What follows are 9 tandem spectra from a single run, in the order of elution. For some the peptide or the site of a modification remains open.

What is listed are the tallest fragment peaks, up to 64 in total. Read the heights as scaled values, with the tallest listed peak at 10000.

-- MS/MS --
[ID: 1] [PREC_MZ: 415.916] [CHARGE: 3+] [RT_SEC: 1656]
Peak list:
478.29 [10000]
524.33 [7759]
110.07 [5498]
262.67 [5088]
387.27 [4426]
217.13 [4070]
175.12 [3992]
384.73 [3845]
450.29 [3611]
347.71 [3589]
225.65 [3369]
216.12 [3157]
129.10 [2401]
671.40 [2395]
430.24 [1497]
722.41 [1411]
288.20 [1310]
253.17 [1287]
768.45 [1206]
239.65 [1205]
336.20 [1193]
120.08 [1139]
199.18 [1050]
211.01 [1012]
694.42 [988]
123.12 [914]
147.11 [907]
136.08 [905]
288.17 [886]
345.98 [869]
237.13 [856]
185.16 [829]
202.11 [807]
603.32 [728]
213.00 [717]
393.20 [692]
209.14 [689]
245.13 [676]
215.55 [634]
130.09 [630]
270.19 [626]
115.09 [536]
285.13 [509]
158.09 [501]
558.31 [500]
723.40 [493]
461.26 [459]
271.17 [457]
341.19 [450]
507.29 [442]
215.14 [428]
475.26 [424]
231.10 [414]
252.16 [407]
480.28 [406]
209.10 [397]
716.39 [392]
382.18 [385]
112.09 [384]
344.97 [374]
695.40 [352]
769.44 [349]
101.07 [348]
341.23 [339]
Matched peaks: 175.12: y1 | 288.20: y2 | 387.27: y3 | 524.33: y4 | 262.67: y4++ | 671.40: y5 | 336.20: y5++ | 768.45: y6 | 384.73: y6++ | 270.19: b2 | 341.23: b3 | 478.29: b4 | 239.65: b4++ | 288.17: b5++ | 722.41: b6 | 430.24: b7++ | 158.09: y1-NH3 | 271.17: y2-NH3 | 253.17: b2-NH3 | 558.31: b5-NH3 | 450.29: a4 | 694.42: a6 | 209.10: int. AH | 209.14: int. HV-CO | 217.13: int. PF-CO | 237.13: int. HV | 245.13: int. PF | 285.13: int. FH | 382.18: int. HPF | 110.07: Imm-H | 112.09: Imm-R-NH3 | 120.08: Imm-F
Best match: IRAHPFHVLR [99%]
Explained intensity: 70%
Bonds covered: 8 of 9

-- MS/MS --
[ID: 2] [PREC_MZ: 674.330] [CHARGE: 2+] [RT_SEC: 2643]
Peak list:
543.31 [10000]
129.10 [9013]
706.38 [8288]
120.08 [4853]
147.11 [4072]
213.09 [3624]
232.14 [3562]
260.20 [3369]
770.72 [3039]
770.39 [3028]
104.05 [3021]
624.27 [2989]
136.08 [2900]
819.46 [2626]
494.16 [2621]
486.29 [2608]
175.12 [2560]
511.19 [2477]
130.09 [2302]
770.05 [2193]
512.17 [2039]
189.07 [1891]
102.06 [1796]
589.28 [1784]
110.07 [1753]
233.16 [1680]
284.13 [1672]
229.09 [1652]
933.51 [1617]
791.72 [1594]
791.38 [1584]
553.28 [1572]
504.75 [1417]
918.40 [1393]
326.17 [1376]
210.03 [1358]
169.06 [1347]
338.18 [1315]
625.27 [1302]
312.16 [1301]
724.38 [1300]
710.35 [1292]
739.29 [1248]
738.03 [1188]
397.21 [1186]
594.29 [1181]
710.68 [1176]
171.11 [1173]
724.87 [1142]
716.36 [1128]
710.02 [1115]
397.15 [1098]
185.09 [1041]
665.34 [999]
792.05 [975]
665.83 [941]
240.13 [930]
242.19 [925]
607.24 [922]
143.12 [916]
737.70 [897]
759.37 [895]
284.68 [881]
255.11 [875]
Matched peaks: 147.11: y1 | 260.20: y2 | 486.29: y4 | 543.31: y5 | 706.38: y6 | 819.46: y7 | 933.51: y8 | 129.10: y1-H2O | 130.09: y1-NH3 | 242.19: y2-H2O | 169.06: b2-H2O | 397.15: b5-H2O | 511.19: b6-H2O | 512.17: b6-NH3 | 624.27: b7-H2O | 102.06: a1 | 229.09: int. GGN | 284.13: int. GPE | 397.21: int. GPEL | 136.08: Imm-Y
Best match: EGGGNNLYGPELK [99%]
Explained intensity: 47%
Bonds covered: 7 of 12

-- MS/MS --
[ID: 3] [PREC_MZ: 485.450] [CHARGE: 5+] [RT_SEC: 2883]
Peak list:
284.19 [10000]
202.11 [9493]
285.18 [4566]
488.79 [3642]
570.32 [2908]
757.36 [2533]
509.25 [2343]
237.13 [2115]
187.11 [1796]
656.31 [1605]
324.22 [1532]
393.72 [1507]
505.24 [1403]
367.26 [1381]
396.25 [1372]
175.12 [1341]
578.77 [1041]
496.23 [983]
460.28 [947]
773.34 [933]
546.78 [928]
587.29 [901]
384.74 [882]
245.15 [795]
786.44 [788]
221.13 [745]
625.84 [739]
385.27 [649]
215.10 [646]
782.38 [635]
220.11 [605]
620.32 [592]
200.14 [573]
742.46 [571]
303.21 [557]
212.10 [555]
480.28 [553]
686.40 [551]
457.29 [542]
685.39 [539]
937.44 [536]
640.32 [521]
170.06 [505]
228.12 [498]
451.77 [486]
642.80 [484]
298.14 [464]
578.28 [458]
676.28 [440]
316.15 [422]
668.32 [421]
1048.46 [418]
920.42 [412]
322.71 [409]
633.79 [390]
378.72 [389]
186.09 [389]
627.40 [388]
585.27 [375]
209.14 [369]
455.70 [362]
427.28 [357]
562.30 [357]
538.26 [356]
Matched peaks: 175.12: y1 | 322.71: y5++ | 396.25: y6++ | 460.28: y7++ | 488.79: y8++ | 570.32: y9++ | 237.13: b2 | 505.24: b9++ | 578.77: b10++ | 642.80: b11++ | 427.28: y3-NH3 | 627.40: y5-NH3 | 451.77: y7-NH3++ | 480.28: y8-NH3++ | 625.84: y10-NH3++ | 496.23: b9-H2O++ | 633.79: b11-H2O++ | 209.14: a2
Best match: VHTSTDRPDFQYGQFTVIRR [90%]
Explained intensity: 26%
Bonds covered: 9 of 19

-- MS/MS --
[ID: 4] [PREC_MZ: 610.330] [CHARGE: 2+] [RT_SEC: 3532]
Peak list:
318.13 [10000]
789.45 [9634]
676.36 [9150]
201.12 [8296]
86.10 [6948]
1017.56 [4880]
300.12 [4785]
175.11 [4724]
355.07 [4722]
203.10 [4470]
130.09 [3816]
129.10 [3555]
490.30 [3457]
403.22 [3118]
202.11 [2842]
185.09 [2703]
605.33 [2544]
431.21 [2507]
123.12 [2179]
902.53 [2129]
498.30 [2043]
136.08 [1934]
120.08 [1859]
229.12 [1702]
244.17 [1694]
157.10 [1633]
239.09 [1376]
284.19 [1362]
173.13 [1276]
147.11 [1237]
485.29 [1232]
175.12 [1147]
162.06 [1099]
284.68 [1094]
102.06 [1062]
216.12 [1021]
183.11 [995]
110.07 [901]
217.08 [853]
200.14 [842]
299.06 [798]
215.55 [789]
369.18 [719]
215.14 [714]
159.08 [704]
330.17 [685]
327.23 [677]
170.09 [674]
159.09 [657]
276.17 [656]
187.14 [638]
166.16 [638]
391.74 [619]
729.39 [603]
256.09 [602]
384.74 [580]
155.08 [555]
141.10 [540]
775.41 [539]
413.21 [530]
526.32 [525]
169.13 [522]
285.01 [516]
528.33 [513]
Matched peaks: 175.12: y1 | 276.17: y2 | 490.30: y4 | 605.33: y5 | 676.36: y6 | 789.45: y7 | 902.53: y8 | 1017.56: y9 | 203.10: b2 | 318.13: b3 | 431.21: b4 | 330.17: y6-NH3++ | 185.09: b2-H2O | 300.12: b3-H2O | 413.21: b4-H2O | 175.11: a2 | 403.22: a4 | 187.14: int. TL-CO | 201.12: int. DI-CO | 215.14: int. TL | 217.08: int. TD | 229.12: int. DI | 86.10: Imm-L/I
Best match: TTDIIADTLTR [99%]
Explained intensity: 63%
Bonds covered: 8 of 10

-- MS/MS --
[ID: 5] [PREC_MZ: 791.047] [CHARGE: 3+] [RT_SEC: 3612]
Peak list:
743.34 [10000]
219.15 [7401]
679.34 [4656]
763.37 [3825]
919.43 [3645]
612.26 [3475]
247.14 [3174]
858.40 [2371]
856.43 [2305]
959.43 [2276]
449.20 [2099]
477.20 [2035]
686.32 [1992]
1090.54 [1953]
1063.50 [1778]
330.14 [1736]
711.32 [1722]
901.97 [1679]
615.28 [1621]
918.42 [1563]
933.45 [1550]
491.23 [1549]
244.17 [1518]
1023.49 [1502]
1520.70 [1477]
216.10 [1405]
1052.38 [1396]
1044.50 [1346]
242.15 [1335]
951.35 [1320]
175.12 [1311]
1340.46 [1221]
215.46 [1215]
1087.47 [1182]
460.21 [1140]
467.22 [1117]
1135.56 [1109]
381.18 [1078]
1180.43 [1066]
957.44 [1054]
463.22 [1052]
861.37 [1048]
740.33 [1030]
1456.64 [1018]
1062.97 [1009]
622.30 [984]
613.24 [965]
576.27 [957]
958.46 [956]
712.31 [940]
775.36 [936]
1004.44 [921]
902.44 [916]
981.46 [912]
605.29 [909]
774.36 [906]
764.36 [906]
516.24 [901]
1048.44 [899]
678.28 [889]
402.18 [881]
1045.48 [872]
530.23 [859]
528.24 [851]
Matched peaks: 381.18: y3 | 528.24: y4 | 615.28: y5 | 686.32: y6 | 743.34: y7 | 856.43: y8 | 1044.50: y10 | 1520.70: y14 | 247.14: b2 | 576.27: b5 | 679.34: y7-CH4SO | 219.15: a2 | 216.10: int. GAS | 242.15: int. IGA
Best match: FVTNNFKPYSESTIGASFM[+15.9949]SK [99%]
Explained intensity: 36%
Bonds covered: 10 of 20

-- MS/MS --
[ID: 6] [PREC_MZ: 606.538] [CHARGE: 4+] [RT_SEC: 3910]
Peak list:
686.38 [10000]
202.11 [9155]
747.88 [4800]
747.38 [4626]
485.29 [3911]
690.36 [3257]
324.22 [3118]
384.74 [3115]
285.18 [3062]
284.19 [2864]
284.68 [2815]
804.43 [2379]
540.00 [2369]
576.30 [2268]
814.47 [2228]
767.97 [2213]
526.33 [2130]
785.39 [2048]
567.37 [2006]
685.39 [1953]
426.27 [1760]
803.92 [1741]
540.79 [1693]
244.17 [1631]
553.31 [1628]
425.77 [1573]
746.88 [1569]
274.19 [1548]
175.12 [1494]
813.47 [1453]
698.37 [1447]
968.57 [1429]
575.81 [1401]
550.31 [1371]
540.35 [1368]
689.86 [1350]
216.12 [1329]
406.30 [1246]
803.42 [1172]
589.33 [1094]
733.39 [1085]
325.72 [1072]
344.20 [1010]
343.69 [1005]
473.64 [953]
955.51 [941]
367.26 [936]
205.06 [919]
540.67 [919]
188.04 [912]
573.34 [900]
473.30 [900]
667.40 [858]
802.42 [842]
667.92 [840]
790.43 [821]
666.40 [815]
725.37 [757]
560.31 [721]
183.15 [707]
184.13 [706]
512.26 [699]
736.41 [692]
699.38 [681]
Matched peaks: 244.17: y2 | 512.26: y4 | 698.37: y6 | 785.39: y7 | 955.51: y9 | 205.06: b2
Best match: GM[+15.9949]AEGERVPFFAC[+57.0215]GLSSVMHPK [90%]
Explained intensity: 6%
Bonds covered: 6 of 21

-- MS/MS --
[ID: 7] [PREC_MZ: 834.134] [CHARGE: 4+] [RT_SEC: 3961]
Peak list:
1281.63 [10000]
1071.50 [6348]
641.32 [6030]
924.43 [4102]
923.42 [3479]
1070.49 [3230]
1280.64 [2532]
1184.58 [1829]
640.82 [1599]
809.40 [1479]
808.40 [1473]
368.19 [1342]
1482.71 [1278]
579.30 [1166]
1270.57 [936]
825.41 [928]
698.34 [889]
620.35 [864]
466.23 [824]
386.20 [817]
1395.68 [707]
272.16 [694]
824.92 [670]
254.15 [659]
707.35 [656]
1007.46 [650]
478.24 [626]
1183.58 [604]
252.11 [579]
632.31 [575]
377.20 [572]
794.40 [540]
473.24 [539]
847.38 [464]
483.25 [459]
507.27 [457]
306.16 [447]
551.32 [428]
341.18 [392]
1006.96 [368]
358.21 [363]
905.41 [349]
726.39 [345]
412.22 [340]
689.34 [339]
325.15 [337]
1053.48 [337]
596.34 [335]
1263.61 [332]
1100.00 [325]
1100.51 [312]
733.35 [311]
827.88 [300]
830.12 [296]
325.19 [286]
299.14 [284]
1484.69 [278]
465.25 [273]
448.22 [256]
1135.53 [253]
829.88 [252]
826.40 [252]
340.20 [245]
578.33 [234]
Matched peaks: 551.32: y5 | 827.88: y14++ | 252.11: b2 | 507.27: b5 | 620.35: b6 | 924.43: b15-H2O++ | 829.88: p-NH3++++
Best match: HNALALC[+57.0215]PDEWTEK[+14.0157]WDEDRDEGTYAGIK [30%] / HNALALC[+57.0215]PD[+14.0157]EWTEKWDEDRDEGTYAGIK [10%] / HNALALC[+57.0215]PDE[+14.0157]WTEKWDEDRDEGTYAGIK [10%] / HNALALC[+57.0215]PDEWTEKWDEDR[+14.0157]DEGTYAGIK [5%]
The site of the modification is ambiguous.

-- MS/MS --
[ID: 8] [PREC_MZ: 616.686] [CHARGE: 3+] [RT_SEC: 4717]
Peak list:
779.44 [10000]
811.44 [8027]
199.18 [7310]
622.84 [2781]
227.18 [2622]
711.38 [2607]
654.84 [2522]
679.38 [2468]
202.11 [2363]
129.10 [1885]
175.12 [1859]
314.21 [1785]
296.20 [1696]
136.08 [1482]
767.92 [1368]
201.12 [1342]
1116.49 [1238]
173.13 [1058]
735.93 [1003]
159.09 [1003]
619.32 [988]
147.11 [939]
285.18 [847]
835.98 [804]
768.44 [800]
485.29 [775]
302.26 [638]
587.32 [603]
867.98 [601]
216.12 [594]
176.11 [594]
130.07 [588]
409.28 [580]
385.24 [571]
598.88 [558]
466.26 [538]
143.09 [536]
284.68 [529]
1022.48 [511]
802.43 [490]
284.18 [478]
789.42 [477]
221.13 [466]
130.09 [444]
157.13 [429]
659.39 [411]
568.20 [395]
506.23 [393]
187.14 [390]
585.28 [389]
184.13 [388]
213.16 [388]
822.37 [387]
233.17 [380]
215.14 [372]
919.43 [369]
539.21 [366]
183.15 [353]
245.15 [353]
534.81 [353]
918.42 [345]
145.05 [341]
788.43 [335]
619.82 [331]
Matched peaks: 175.12: y1 | 619.32: y10++ | 654.84: y11++ | 711.38: y12++ | 767.92: y13++ | 811.44: y14++ | 867.98: y15++ | 227.18: b2 | 314.21: b3 | 587.32: y10-CH4SO++ | 622.84: y11-CH4SO++ | 679.38: y12-CH4SO++ | 735.93: y13-CH4SO++ | 779.44: y14-CH4SO++ | 802.43: y14-H2O++ | 835.98: y15-CH4SO++ | 296.20: b3-H2O | 409.28: b4-H2O | 199.18: a2 | 173.13: int. IS-CO | 201.12: int. IS | 385.24: int. SLIA
Best match: LISLIAIEEGM[+15.9949]RFAIR [90%]
Explained intensity: 67%
Bonds covered: 7 of 15

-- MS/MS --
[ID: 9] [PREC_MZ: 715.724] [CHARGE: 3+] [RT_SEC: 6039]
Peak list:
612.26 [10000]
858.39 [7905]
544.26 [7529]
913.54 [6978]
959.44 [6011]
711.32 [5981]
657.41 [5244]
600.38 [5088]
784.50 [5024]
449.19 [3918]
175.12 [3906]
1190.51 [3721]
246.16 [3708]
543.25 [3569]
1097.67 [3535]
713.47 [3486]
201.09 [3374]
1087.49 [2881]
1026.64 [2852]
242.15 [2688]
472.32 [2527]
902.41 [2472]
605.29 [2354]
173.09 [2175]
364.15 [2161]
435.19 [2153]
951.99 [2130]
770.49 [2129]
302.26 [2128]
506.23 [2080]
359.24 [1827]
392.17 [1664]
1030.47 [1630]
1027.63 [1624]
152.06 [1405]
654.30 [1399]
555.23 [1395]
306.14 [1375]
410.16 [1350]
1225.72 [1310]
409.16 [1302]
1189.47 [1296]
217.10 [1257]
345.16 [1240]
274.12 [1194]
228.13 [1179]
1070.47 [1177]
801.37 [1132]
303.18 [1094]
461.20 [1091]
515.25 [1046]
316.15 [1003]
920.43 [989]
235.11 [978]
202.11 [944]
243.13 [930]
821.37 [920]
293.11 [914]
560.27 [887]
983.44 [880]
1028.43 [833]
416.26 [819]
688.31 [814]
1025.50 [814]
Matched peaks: 175.12: y1 | 246.16: y2 | 359.24: y3 | 472.32: y4 | 600.38: y5 | 713.47: y6 | 784.50: y7 | 913.54: y8 | 1026.64: y9 | 1097.67: y10 | 1225.72: y11 | 201.09: b2 | 364.15: b3 | 435.19: b4 | 506.23: b5 | 605.29: b6 | 821.37: b8 | 920.43: b9 | 902.41: b9-H2O | 1030.47: b10-H2O | 173.09: a2 | 242.15: int. AAV | 306.14: int. YAA | 316.15: int. VTD
Best match: AEYAAVTDVQALEALQLLAR [99%]
Explained intensity: 41%
Bonds covered: 17 of 19

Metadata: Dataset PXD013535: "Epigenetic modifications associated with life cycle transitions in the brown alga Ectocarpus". Organism(s): Ectocarpus siliculosus. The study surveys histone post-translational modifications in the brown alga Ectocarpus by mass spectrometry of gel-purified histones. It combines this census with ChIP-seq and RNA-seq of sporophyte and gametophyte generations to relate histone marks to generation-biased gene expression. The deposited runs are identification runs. Recorded for this sample: strain: Ec32; material: histones from isolated nuclei; extract: acid-extracted histones, SDS-PAGE gel band, protease digest. Digestion was done with trypsin. For these measurements the instrument was Q Exactive HF-X and fragmentation was done by HCD.